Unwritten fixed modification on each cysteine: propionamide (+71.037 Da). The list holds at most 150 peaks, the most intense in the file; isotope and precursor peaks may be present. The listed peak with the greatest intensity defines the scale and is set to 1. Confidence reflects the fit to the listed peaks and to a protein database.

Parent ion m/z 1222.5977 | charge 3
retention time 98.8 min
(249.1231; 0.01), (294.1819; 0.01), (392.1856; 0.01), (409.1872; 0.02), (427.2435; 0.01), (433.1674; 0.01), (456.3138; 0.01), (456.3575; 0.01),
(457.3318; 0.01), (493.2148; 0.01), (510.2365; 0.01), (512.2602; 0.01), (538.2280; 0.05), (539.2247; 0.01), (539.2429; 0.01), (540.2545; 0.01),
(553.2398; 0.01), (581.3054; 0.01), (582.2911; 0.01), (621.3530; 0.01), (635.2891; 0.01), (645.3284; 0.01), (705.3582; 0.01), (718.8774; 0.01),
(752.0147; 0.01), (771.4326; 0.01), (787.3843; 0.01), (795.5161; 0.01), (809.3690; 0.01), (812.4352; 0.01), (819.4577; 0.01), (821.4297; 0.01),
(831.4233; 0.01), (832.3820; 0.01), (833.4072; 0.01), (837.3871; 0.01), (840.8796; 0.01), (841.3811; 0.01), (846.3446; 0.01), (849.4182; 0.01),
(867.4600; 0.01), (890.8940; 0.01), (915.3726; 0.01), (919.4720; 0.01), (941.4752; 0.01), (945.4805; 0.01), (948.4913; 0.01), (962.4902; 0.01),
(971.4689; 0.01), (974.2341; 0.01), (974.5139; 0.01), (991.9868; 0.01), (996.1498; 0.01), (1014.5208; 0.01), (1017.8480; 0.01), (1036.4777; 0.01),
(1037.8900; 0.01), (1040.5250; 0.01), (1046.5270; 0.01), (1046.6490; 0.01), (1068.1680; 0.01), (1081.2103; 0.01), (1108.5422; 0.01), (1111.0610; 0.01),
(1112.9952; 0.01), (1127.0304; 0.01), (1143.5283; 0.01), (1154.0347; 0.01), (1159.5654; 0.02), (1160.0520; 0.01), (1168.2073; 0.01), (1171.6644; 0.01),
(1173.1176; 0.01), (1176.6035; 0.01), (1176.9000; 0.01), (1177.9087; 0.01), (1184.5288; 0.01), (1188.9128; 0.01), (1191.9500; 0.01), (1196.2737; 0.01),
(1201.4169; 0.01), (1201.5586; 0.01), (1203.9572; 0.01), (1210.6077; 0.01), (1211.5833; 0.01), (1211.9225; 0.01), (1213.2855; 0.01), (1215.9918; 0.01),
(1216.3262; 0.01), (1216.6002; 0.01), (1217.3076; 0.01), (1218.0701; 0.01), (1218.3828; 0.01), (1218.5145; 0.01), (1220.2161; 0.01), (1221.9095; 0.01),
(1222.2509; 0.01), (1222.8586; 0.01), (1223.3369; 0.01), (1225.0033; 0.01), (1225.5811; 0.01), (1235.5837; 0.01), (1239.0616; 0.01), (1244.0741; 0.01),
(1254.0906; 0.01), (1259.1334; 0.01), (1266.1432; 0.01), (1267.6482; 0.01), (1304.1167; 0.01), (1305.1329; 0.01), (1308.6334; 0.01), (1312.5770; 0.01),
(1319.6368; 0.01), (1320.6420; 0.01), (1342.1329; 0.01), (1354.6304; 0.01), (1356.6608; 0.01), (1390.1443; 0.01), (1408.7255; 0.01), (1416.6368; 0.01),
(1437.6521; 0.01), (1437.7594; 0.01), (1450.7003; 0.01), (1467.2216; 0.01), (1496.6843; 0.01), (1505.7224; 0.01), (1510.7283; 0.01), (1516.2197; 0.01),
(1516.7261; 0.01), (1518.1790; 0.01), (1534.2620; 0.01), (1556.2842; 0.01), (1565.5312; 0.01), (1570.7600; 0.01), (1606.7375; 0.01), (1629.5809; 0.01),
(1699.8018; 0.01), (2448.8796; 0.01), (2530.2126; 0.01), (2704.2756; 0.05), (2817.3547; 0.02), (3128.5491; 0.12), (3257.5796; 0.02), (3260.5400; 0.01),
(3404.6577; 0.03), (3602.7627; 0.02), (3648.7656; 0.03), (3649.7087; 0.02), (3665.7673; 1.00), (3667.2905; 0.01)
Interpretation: NFFEPTLLCNVTQDM(ox)LCTHEETFGPLAPVIK
Est. probability: 0.60
Other contenders: something else - 0.40
Neutral mass: 3664.771 Da
Ion assignments:
| m/z | ion |
|---|---|
| 456.3138 | y4 |
| 1171.6644 | y11 |
| 1437.7594 | y13 |
| 1108.5422 | y19^2 |
| 2530.2126 | y22 |
| 2704.2756 | y23 |
| 2817.3547 | y24 |
| 3128.5491 | y27 |
| 3257.5796 | y28 |
| 3404.6577 | y29 |
| 409.1872 | b3 |
| 538.2280 | b4 |
| 635.2891 | b5 |
| 849.4182 | b7 |
| 962.4902 | b8 |
| 1450.7003 | b12 |
| 1312.5770 | b21^2 |
| 832.3820 | b7-NH3 |
| 945.4805 | b8-NH3 |
| 1239.0616 | b20-H2O^2 |
| 510.2365 | a4 |
| 1216.6002 | parent-H2O^3 |
| 3665.7673 | parent |

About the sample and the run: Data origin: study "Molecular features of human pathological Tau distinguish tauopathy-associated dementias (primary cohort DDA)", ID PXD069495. The sample comes from Homo sapiens. Digestion enzyme: trypsin. Instrument used: timsTOF Pro.